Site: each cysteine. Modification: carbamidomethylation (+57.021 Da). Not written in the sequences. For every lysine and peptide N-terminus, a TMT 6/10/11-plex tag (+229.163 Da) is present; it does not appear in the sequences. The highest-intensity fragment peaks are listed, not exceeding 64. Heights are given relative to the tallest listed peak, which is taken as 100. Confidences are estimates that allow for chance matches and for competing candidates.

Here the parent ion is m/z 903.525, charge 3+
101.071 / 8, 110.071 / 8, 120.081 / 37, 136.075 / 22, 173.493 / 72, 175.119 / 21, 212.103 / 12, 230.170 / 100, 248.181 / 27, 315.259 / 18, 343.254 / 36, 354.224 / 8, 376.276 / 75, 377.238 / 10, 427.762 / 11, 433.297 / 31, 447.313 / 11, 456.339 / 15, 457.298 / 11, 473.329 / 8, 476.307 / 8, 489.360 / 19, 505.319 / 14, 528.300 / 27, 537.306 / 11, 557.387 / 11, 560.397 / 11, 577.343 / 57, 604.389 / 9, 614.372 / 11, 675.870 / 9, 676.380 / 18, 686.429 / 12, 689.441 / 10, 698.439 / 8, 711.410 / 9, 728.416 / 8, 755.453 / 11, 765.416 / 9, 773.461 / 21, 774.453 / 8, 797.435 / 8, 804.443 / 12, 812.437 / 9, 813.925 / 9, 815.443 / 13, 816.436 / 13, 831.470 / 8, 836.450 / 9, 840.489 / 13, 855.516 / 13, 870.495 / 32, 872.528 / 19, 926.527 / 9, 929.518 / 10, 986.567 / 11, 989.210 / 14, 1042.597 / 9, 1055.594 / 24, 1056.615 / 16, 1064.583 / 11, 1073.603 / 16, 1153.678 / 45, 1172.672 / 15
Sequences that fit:
- LLTESVNSVIAQAPPAAQEALK: 0.99
Bond coverage: 14 of 21
Measured neutral mass: 2707.553 Da
Assigned peaks: 101.071 is immonium Q, 230.170 is tag ion, 315.259 is a1, 343.254 is b1, 376.276 is y1, 456.339 is b2, 489.360 is y2, 557.387 is b3, 560.397 is y3, 577.343 is y9^2+, 686.429 is b4, 689.441 is y4, 755.453 is b5-18, 773.461 is b5, 872.528 is b6, 986.567 is b7, 1055.594 is b8-18, 1073.603 is b8, 1153.678 is y9, 1172.672 is b9

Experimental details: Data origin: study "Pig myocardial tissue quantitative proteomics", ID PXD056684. In terms of species, the sample is from Sus scrofa domesticus. Experimental condition: strain: Large White; material: myocardial tissue. The digestion used trypsin. Fragmentation: HCD; instrument: Orbitrap Fusion.